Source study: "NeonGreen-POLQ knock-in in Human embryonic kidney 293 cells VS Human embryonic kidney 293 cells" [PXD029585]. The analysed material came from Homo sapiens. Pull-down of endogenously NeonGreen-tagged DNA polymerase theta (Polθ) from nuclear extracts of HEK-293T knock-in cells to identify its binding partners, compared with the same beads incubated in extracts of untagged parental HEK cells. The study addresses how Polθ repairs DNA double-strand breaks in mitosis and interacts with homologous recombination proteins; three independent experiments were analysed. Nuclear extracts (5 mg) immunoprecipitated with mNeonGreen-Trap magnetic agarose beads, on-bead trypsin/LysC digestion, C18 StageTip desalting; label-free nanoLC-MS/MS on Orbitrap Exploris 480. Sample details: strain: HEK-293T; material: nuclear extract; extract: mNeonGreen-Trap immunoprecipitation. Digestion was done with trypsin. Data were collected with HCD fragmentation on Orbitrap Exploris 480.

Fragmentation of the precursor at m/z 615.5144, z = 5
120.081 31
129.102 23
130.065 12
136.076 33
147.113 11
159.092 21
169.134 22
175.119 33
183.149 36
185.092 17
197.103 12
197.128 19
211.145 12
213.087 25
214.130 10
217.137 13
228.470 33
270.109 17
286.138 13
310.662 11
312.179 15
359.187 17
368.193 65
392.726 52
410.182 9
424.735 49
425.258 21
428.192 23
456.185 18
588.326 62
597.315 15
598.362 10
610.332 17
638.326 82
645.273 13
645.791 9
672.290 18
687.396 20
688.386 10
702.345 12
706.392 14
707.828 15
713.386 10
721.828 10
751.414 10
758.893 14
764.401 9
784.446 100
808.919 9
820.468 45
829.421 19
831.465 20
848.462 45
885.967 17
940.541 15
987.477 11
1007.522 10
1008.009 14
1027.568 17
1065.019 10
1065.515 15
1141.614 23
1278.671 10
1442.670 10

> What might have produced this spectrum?
GRPPTEPLPDGWIMTFHNSGVPVYLHR
ID confidence: 0.99
Other possibilities: none close

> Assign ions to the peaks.
784.446 (y6) | 638.326 (b6) | 368.193 (b7(2+)) | 588.326 (y4) | 392.726 (y6(2+)) | 424.735 (b8(2+)) | 848.462 (b8) | 820.468 (a8) | 183.149 (internal PL-CO) | 136.076 (Y immonium) | 175.119 (y1) | 120.081 (F immonium) | 213.087 (internal PD) | 1141.614 (y10) | 169.134 (internal VP-CO) | 159.092 (W immonium) | 425.258 (y3) | 687.396 (y5) | 829.421 (y14(2+)) | 197.128 (internal VP) | 456.185 (internal PDGW) | 185.092 (internal PD-CO) | 610.332 (a6) | 270.109 (internal PDG) | 1027.568 (y9) | 885.967 (y15(2+)) | 359.187 (b7-H2O(2+)) | 1065.515 (y18(2+) M+1) | 312.179 (y2) | 940.541 (y8) | 211.145 (internal PL) | 197.103 (b2-NH3) | 310.662 (b6-H2O(2+)) | 214.130 (b2) | 1007.522 (y17(2+)) | 1065.019 (y18(2+)) | 1278.671 (y11)